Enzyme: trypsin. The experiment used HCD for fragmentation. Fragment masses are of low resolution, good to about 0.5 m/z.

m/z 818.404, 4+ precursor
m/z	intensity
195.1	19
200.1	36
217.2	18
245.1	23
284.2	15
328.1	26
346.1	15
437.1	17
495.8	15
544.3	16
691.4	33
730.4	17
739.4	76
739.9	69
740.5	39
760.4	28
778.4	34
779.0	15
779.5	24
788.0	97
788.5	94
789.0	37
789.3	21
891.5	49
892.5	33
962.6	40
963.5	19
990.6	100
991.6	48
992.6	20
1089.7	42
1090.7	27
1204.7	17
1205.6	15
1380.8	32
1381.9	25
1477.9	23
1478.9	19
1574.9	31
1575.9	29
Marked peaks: 284.2 (y2), 544.3 (y4), 1380.8 (y11), 1477.9 (y12), 739.4 (y12++), 1574.9 (y13), 788.0 (y13++), 200.1 (b1), 691.4 (b5), 778.4 (b6), 891.5 (b7), 990.6 (b8), 495.8 (b8++), 1089.7 (b9), 1204.7 (b10), 779.0 (y13-H2O++), 760.4 (b6-H2O), 962.6 (a8), 346.1 (b5++ or y5++), 892.5 (b7 isotope), 991.6 (b8 isotope), 1090.7 (b9 isotope), 1205.6 (b10 isotope), 1381.9 (y11 isotope), 1478.9 (y12 isotope), 1575.9 (y13 isotope)
Sequence: [Carbamyl]-RPC[Carbamidomethyl]FSSLVVDETYVPPPFSDDKFIFHK
Estimated confidence: 70%
Close rivals: none